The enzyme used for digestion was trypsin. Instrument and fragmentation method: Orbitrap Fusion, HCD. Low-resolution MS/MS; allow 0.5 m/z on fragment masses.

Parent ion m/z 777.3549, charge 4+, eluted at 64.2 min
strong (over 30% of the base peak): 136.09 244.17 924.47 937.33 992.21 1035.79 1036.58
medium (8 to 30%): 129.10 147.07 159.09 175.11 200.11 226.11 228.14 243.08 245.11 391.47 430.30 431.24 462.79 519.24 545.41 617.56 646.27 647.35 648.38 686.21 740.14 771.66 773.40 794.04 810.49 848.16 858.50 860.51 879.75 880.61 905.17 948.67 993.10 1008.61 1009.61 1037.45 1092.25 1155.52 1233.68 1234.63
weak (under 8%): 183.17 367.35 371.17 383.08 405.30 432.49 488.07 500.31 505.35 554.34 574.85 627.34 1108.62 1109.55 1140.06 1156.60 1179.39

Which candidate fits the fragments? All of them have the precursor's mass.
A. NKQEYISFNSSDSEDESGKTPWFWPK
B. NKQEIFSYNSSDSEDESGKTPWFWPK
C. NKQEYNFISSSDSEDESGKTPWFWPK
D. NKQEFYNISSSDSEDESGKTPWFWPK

Candidate D. Count of matched b and y ions: 18 for A, 17 for B, 22 for C and 25 for D.

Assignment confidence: 0.99
Interpreted peaks: 147.07: y1 | 244.17: y2 | 430.30: y3 | 860.51: y6 | 545.41: y8++ | 1233.68: y10 | 617.56: y10++ | 905.17: y15++ | 948.67: y16++ | 992.21: y17++ | 1035.79: y18++ | 1092.25: y19++ | 243.08: b2 | 371.17: b3 | 500.31: b4 | 647.35: b5 | 810.49: b6 | 924.47: b7 | 462.79: b7++ | 519.24: b8++ | 937.33: b16++ | 129.10: y1-H2O | 1140.06: y20-H2O++ | 226.11: b2-NH3 or y2-H2O | 136.09: immonium Y | 159.09: immonium W | 1234.63: y10 isotope